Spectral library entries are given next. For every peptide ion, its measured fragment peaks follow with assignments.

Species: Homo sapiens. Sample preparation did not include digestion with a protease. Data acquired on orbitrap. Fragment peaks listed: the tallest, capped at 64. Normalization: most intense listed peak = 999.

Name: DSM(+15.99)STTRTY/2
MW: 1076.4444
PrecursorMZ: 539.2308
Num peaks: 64
76.748 27
84.045 152
84.081 488
86.097 51
88.040 158 a1
91.055 49
102.055 58
110.072 323
120.048 33
129.103 605
130.050 42
136.076 141 Imm-Y
139.587 26
151.754 28
154.050 39
157.061 37
159.078 35
166.053 54
168.055 27
171.076 50
175.071 197 a2
182.082 176 y1
187.108 115
189.087 31
201.122 29
203.067 52 b2
217.066 34
218.301 60
218.327 98
218.364 31
222.088 48
223.067 47
235.074 68
239.114 64
240.097 35
256.165 35
268.093 65
283.131 60 y2
286.104 44 b3-CH4SO
299.060 153
301.805 28
302.061 208
314.081 48
332.091 121 b3-H2O
333.103 142
350.103 45 b3
381.840 33
416.034 42
439.228 50 y3
506.097 37
564.298 50
599.118 260
601.112 381
641.325 403 y5
692.332 141
710.346 148 y6-H2O
727.337 81
728.358 999 y6
787.357 43
833.060 64
835.062 174
840.414 118
875.384 81 y7
941.468 53
Confidence: almost certain

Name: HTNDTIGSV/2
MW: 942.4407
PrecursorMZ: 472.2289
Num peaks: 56
68.338 25
70.066 256
72.081 762 Imm-V
74.061 118 Imm-T
84.045 79
84.082 215
86.097 999 Imm-L/I
87.056 26 Imm-N
88.040 34 Imm-D
94.988 21
99.056 52
102.056 70
110.072 388 Imm-H
116.869 23
117.066 102 internal GS-CO
118.087 675 y1
120.081 101
129.103 271
132.102 24
136.076 112
141.103 39
143.118 53 internal IG-CO
145.061 313 internal GS
156.077 24
159.076 38
159.113 128
171.114 40 internal IG
183.114 31
185.093 23
187.107 172 y2-H2O
198.124 49
205.119 372 y2
211.472 23
220.326 97
226.119 33
239.115 178 b2
244.130 428 y3-H2O
253.115 27
262.141 85 y3
281.964 26
316.025 32
331.127 32 internal TND
368.383 31
393.582 28
414.158 32
468.186 184 b4
545.261 38
551.221 463 b5-H2O
569.232 542 b5
636.309 69
654.325 72 a6
664.304 154 b6-H2O
682.319 97 b6
721.323 66 b7-H2O
739.335 152 b7
808.348 73
Confidence: almost certain